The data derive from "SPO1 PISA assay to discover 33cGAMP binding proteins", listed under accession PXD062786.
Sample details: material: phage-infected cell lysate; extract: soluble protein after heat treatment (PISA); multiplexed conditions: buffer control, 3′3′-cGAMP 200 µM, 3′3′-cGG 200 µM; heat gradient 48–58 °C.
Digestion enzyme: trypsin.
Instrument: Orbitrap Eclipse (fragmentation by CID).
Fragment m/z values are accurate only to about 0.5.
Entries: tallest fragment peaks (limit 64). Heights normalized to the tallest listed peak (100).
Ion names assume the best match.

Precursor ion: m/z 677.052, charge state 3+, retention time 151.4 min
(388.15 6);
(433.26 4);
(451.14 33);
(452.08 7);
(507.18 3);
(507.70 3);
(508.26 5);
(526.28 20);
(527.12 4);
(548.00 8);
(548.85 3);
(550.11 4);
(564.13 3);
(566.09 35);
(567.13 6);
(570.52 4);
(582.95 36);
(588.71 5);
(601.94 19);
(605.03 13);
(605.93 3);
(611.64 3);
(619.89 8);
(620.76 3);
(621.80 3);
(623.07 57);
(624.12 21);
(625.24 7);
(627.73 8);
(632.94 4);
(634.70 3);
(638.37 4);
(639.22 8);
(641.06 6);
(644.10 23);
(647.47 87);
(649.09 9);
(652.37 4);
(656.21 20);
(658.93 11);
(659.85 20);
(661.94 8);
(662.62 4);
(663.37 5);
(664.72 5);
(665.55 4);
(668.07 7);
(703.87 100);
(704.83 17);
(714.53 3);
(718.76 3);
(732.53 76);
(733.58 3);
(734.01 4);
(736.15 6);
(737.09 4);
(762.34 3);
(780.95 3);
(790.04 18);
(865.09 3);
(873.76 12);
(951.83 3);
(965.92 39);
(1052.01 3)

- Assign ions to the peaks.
  451.14 y1+
566.09 y2+
623.07 y3+
736.15 y4+
526.28 b6++
582.95 b7++
647.47 b8++
703.87 b9++
732.53 b10++
605.03 y3-H2O+
790.04 b11++ or y11-H2O++
452.08 y1+ iso1
567.13 y2+ iso1
605.93 y3-H2O+ iso1
624.12 y3+ iso1

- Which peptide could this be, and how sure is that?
  #1 [+304.2071]-QQVYEVIELGDK[+304.2071]: 0.99

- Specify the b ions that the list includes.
  b6, b7, b8, b9 and b10.